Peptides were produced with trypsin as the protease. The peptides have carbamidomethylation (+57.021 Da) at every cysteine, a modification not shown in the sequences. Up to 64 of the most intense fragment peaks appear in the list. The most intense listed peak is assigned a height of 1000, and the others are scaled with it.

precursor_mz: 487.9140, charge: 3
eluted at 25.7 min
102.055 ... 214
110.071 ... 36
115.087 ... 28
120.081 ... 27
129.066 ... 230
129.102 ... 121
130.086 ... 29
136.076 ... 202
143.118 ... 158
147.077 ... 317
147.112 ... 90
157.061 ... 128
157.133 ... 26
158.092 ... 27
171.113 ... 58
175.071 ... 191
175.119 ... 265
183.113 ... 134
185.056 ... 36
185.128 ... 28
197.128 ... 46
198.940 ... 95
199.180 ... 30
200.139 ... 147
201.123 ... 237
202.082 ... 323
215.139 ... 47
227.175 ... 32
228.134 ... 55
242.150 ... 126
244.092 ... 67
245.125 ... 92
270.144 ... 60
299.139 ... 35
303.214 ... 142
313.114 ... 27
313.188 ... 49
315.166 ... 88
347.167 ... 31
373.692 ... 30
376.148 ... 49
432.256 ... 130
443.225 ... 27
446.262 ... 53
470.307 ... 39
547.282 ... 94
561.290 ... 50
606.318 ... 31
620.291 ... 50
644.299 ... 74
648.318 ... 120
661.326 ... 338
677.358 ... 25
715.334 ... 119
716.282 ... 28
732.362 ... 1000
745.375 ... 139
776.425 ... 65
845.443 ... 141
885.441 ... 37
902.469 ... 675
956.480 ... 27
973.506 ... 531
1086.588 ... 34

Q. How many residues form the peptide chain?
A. 14 residues long.

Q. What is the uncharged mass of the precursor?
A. M = (m/z − 1.00728) × 3 = 1460.720 Da.

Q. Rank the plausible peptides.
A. {"SSSNIAGIANDEKR": "99%"}

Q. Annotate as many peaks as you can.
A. y1 (175.119); y2 (303.214); y3 (432.256); y4 (547.282); y5 (661.326); y6 (732.362); y7 (845.443); y8 (902.469); y9 (973.506); y10 (1086.588); b2 (175.071); b4 (376.148); y1-NH3 (158.092); y5-NH3 (644.299); y6-NH3 (715.334); y8-NH3 (885.441); y8-NH3++ (443.225); y9-NH3 (956.480); b2-H2O (157.061); b3-H2O (244.092); a2 (147.077); int AG (129.066); int GI-CO (143.118); int IA-CO (157.133); int GI (171.113); int IA (185.128); int NI-CO (200.139); int SN (202.082); int NI (228.134); int IAG (242.150); int AGIA (313.188); int SNI (315.166); immonium E (102.055)

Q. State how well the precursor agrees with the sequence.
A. With a calculated m/z of 487.9146, the error comes to -1.2 ppm.